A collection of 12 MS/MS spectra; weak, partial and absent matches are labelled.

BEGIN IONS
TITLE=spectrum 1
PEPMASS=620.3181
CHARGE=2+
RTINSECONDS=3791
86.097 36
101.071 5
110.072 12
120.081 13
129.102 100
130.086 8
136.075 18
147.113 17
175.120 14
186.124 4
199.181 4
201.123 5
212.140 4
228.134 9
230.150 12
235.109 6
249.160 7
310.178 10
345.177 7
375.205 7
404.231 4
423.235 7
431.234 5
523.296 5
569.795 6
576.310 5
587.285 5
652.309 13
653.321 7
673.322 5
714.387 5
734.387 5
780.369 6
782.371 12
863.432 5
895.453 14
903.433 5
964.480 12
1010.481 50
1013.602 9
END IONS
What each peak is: 129.102 y1-H2O, 1010.481 y8, 86.097 Imm-L/I, 136.075 Imm-Y, 147.113 y1, 895.453 y7, 120.081 Imm-F, 782.371 y6, 230.150 b2, 310.178 y2, 130.086 y1-NH3, 345.177 b3, 653.321 y5, 569.795 y9²⁺, 212.140 b2-H2O
Potential peptides:
* TKDIED[-18.0106]VFYK, 80%
* TKDIE[-18.0106]DVFYK, 10%
Localization is not certain.
From protein: Serine/arginine-rich splicing factor 1 (SRSF1, Q07955)

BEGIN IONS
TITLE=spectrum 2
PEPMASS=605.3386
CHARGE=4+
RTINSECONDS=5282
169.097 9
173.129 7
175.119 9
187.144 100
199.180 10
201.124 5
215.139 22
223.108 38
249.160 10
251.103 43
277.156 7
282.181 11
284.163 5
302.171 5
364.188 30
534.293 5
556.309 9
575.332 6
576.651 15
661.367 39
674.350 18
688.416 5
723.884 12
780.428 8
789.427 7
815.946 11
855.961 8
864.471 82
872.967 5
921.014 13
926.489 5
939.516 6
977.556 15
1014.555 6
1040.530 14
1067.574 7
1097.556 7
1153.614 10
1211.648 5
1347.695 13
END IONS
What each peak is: no assignments
Potential peptides: no reliable match

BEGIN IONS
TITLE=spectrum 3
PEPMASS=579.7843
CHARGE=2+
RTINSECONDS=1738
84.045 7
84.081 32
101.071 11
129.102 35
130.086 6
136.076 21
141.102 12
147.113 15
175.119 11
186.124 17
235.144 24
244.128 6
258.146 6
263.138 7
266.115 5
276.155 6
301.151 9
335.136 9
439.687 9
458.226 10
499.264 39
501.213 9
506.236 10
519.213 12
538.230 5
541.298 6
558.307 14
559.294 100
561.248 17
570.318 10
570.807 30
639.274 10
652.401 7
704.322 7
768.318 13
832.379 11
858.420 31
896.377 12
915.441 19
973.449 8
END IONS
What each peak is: 129.102 y1-H2O, 84.081 Imm-K-NH3, 858.420 y7, 186.124 b1, 147.113 y1, 101.071 Imm-Q, 301.151 b2, 973.449 y8, 84.045 Imm-E-H2O, 258.146 y2-H2O, 130.086 y1-NH3, 276.155 y2
Potential peptides:
* [+57.0215]-KDPEQEVEK, 20%
* K[+57.0215]DPEQEVEK, 15%
Localization is not certain.

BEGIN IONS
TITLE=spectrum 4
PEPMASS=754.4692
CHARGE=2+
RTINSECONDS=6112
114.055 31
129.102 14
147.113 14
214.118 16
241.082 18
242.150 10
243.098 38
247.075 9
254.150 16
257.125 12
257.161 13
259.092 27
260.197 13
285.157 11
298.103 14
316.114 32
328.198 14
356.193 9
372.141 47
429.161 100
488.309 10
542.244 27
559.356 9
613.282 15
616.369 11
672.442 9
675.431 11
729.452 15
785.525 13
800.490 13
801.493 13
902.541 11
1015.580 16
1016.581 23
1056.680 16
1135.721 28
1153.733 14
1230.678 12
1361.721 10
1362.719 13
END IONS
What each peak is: no assignments
Potential peptides: unknown

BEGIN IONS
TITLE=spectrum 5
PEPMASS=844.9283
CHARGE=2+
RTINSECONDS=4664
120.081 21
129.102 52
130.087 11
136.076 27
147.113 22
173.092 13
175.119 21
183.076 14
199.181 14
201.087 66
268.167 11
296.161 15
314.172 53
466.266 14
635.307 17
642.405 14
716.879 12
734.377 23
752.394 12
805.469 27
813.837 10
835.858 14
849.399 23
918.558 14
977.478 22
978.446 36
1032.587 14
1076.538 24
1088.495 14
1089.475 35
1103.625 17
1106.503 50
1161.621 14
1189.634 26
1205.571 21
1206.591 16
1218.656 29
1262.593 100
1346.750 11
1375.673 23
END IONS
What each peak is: 1262.593 y11, 201.087 b2, 314.172 b3, 129.102 y1-H2O, 1106.503 y9, 978.446 y8, 1089.475 y9-NH3, 136.076 Imm-Y, 1375.673 y12, 849.399 y7, 734.377 y6, 147.113 y1, 1205.571 y10, 635.307 y5, 296.161 b3-H2O, 183.076 b2-H2O, 466.266 b5-H2O, 1088.495 y9-H2O, 173.092 a2, 130.087 y1-NH3
Potential peptides:
* EALLGVQEDVD[-18.0106]EYVK, 60%
* EALLGVQEDVDE[-18.0106]YVK, 25%
Localization is not certain.
From protein: Reticulocalbin-2 (RCN2, Q14257)

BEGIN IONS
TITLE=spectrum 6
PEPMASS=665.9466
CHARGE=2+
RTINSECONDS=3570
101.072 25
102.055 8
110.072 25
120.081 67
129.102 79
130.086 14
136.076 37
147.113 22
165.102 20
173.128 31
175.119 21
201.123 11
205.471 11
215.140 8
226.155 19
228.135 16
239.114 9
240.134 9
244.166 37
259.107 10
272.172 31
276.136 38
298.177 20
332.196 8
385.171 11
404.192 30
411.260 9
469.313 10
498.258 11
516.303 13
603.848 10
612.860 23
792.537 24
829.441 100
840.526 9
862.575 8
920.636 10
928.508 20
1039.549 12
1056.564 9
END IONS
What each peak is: 129.102 y1-H2O, 244.166 y2, 792.537 y7, 147.113 y1, 298.177 b3, 226.155 y2-H2O, 130.086 y1-NH3, 920.636 y8, 469.313 y4, 411.260 b4, 862.575 b8
Potential peptides:
* SPIIKPLIPKPK, 99%
Bond coverage: 6 of 11
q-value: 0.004
From protein: WD repeat and HMG-box DNA-binding protein 1 (WDHD1, O75717)

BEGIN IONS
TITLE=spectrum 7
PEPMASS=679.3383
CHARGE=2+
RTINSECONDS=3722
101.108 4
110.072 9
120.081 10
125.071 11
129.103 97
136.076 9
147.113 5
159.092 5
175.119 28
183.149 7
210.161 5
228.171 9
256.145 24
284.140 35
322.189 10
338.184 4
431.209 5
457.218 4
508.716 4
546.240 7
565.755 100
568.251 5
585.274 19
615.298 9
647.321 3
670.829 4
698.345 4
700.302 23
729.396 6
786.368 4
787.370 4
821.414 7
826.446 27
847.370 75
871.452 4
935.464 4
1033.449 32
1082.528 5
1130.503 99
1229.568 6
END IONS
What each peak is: 565.755 y9²⁺, 1130.503 y9, 847.370 y7, 284.140 int. PW, 1033.449 y8, 175.119 y1, 256.145 int. PW-CO, 700.302 y6, 585.274 y5, 120.081 Imm-F, 228.171 b2, 546.240 int. PWFD, 1229.568 y10, 431.209 int. PWF, 159.092 Imm-W, 568.251 y5-NH3, 210.161 b2-H2O, 457.218 y4, 508.716 y8-NH3²⁺, 101.108 a1, 670.829 parent-NH3²⁺
Potential peptides:
* KVPWFDQQN[-17.0265]GR, 40%
* KVPWFDQQ[-17.0265]NGR, 20%
* KVPWFDQ[-17.0265]QNGR, 10%
Localization is not certain.

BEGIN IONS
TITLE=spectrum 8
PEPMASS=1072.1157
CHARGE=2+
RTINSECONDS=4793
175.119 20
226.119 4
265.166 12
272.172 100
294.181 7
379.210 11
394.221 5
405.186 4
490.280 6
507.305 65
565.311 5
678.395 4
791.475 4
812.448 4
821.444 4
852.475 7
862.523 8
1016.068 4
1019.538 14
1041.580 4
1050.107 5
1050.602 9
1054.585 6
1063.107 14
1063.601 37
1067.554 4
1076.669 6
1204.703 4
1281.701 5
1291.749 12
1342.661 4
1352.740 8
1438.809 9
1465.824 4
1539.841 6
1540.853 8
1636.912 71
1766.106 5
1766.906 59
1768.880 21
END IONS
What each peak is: no assignments
Potential peptides: unidentified

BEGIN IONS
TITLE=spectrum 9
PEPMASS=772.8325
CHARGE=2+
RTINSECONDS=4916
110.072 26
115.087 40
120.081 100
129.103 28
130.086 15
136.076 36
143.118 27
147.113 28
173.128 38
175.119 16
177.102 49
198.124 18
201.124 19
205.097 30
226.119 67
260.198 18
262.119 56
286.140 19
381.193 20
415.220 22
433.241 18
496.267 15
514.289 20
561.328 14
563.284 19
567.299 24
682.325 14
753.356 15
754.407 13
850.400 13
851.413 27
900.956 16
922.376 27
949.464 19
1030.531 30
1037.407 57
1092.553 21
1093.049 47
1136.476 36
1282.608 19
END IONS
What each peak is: 120.081 Imm-F, 1037.407 y9, 262.119 b3, 177.102 a2, 1136.476 y10, 205.097 b2, 147.113 y1, 129.103 y1-H2O, 922.376 y8, 201.124 y2-NH3, 130.086 y1-NH3
Potential peptides:
* GFGFVDFN[-17.0265]SEEDAK, 25%

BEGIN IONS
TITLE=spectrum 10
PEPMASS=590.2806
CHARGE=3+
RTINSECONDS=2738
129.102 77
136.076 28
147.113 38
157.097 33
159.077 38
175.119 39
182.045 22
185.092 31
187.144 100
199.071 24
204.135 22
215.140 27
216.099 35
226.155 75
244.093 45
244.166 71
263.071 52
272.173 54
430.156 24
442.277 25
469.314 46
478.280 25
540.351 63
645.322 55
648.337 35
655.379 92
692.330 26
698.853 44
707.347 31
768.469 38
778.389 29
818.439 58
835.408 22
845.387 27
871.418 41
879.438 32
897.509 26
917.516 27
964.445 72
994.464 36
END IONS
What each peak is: 655.379 y6, 129.102 y1-H2O, 226.155 y2-H2O, 244.166 y2, 540.351 y5, 469.314 y4, 244.093 b2, 698.853 y12²⁺, 147.113 y1, 768.469 y7, 216.099 a2, 897.509 y8
Potential peptides:
* NEEPSEE[+57.0215]EIDAPKPK, 35%
* NEEPSE[+57.0215]EEIDAPKPK, 30%
* NEE[+57.0215]PSEEEIDAPKPK, 10%
Localization is not certain.

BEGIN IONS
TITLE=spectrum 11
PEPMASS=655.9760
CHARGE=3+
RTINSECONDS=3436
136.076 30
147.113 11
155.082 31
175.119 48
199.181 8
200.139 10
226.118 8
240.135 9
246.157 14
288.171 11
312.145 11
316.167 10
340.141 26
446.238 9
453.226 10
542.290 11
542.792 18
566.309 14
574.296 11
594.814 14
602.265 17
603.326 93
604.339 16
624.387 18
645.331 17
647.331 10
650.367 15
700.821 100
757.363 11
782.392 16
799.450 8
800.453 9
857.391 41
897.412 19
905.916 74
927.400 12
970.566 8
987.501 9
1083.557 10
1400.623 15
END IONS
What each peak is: 700.821 y12²⁺, 175.119 y1, 136.076 Imm-Y, 340.141 b2, 897.412 y8, 645.331 y6, 782.392 y7, 1400.623 y12, 246.157 y2, 566.309 b4, 288.171 int. W[+15.9949]I-CO, 312.145 a2, 574.296 y5, 757.363 y13²⁺, 316.167 int. W[+15.9949]I, 453.226 b3, 446.238 y4, 226.118 int. PQ
Potential peptides:
* HW[+15.9949]ILPQDYDHAQAEAR, 70%

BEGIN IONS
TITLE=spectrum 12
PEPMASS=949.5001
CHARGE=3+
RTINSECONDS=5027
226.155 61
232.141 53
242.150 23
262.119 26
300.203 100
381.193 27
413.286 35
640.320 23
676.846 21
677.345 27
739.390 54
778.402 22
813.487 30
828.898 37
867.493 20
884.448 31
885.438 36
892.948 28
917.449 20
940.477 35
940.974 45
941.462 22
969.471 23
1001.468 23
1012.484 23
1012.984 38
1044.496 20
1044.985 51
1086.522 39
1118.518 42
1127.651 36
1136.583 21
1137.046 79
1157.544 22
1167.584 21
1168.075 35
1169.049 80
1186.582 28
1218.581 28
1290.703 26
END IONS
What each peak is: 226.155 y2-H2O, 739.390 b6, 677.345 b11-NH3²⁺ 13C, 640.320 b5, 242.150 b2, 778.402 b13²⁺, 676.846 b11-NH3²⁺, 867.493 b7
Potential peptides:
* IQFHNVKPEYLDAYNSLTE[+57.0215]AVLPK, 30%

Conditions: Source species: Homo sapiens. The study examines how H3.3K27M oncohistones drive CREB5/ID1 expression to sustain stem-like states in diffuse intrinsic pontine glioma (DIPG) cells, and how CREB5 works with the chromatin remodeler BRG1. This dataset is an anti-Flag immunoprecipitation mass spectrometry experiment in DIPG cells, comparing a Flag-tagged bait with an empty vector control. Experimental condition: material: cells; extract: anti-Flag immunoprecipitation. Digest: trypsin. Fragmentation by HCD; spectra measured on Q Exactive HF.